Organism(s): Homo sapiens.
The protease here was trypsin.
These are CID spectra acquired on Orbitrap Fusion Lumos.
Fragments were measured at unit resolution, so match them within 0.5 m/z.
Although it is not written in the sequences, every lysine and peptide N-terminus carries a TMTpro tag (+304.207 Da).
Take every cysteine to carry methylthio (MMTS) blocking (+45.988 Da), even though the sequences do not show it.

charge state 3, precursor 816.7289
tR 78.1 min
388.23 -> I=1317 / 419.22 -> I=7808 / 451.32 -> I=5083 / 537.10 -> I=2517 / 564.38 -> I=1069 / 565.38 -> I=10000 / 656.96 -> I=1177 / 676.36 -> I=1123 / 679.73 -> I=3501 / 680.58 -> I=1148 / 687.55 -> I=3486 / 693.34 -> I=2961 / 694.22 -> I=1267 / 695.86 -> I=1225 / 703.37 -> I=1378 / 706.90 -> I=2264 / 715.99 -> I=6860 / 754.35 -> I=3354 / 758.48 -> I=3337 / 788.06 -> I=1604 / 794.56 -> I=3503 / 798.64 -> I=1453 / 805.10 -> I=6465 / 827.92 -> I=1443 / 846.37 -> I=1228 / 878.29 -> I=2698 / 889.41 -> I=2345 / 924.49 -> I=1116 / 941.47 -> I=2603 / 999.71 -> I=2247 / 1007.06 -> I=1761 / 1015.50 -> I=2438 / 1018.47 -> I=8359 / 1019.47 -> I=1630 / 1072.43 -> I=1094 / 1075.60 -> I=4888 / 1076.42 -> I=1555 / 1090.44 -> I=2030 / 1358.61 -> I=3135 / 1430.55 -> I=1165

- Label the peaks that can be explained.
  b1 419.22; y1 451.32; y2 565.38; y3-NH3 676.36; b10++ 679.73; y8++ 687.55; y3 693.34; y3 M+1 694.22; y9-H2O++ 706.90; y9++ 715.99; b11++ 754.35; b5 758.48; y4 794.56; b12++ 827.92; y11++ 846.37; b13++ 878.29; b6 889.41; y5-NH3 924.49; y5 941.47; b15++ 999.71; y15++ 1015.50; b7 1018.47; b7 M+1 1019.47; y6-H2O 1072.43; b8 1075.60; b8 M+1 1076.42; y6 1090.44; b10 1358.61; y9 1430.55

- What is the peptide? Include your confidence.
  NPGGQMEGPWCFTQNK
Conf.: firm, 99%

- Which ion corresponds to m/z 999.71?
  mz=999.71; ion=b15++; description=the first 15 residues (NPGGQMEGPWCFTQN), charge 2+

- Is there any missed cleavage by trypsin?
  Missed sites: 0.